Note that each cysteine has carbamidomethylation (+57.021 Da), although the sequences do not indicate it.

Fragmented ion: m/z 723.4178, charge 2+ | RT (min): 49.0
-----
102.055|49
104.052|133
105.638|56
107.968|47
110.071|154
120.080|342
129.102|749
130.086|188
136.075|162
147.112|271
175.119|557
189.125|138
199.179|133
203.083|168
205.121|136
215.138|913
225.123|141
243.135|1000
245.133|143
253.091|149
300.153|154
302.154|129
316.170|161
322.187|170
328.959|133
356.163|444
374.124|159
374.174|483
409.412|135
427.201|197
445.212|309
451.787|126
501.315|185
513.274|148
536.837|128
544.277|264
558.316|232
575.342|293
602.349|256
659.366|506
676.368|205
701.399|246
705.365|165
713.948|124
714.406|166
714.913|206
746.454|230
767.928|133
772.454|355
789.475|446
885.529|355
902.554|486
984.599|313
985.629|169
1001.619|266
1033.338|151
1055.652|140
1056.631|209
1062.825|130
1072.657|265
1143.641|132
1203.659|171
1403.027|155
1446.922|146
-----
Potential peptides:
1. ELMAVLLTPRFR	almost certain
Modifications: none
Error: -1.0 ppm
Explained intensity: 66%
Backbone bonds with an ion: 8 of 11
Measured neutral mass: 1444.821 Da
Marked peaks:
ion	m/z
a1	102.055
imm. M	104.052
imm. F	120.080
y1	175.119
internal MA	203.083
a2	215.138
b2-H2O	225.123
b2	243.135
internal LM	245.133
internal MAV	302.154
internal LMA	316.170
y2	322.187
b3-H2O	356.163
b3	374.174
b4-H2O	427.201
b4	445.212
y7(2+)	451.787
y8(2+)	501.315
y9(2+)	536.837
b5	544.277
y4-NH3	558.316
y4	575.342
y10(2+)	602.349
y5-NH3	659.366
precursor-H2O(2+)	714.406
precursor-NH3(2+)	714.913
y6-NH3	772.454
y6	789.475
y7-NH3	885.529
y7	902.554
y8-NH3	984.599
y8	1001.619
y9-NH3	1055.652
y9	1072.657

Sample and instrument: Sample conditions: run type: standard. Fragmentation used: HCD. Origin: chemical peptide synthesis.